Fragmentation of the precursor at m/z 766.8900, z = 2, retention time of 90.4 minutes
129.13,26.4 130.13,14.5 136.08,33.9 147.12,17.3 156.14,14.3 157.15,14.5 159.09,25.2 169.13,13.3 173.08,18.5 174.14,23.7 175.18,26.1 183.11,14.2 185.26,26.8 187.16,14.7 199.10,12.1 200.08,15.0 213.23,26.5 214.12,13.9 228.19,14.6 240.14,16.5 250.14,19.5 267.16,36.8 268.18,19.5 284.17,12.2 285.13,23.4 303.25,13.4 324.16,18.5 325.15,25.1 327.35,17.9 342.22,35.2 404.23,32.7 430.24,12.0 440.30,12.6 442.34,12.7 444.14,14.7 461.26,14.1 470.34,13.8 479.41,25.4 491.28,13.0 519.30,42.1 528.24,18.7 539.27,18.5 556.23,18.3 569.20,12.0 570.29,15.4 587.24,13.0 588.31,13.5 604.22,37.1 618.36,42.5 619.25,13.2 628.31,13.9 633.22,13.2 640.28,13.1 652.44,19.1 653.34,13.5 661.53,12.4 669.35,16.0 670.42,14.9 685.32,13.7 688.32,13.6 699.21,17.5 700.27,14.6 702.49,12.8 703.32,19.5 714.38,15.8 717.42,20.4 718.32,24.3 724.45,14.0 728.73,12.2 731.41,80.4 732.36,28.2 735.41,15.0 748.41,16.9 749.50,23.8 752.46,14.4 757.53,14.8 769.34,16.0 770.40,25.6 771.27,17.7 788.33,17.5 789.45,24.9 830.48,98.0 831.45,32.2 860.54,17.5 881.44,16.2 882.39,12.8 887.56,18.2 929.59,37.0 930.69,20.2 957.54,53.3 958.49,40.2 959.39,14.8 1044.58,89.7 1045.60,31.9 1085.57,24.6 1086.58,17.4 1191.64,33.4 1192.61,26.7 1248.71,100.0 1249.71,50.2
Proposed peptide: [Acetyl]-NQGFDVVLVDTAGR (prob. 0.80) / anything else (prob. 0.20)
Peak assignments:
mz,ion
129.13,a1
157.15,b1 or y1-H2O
175.18,y1
267.16,b2-H2O
285.13,b2
303.25,y3
324.16,b3-H2O
325.15,b3-NH3
342.22,b3
404.23,y4
461.26,a4
519.30,y5
587.24,b5-NH3
604.22,b5
618.36,y6
619.25,y6 M+1
685.32,b6-H2O
703.32,b6
714.38,y7-NH3
731.41,y7
732.36,y7 M+1
830.48,y8
831.45,y8 M+1
929.59,y9
930.69,y9 M+1
1044.58,y10
1045.60,y10 M+1
1191.64,y11
1192.61,y11 M+1
1248.71,y12
1249.71,y12 M+1

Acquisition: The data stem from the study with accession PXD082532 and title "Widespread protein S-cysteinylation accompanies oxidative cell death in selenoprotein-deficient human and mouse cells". Organisms in this study: Homo sapiens and Mus musculus. Conditions of this sample: extract: in-gel tryptic digest. Protease used: trypsin. Acquisition details: instrument Orbitrap Fusion Lumos, fragmentation HCD. Fragment m/z values are accurate only to about 0.5.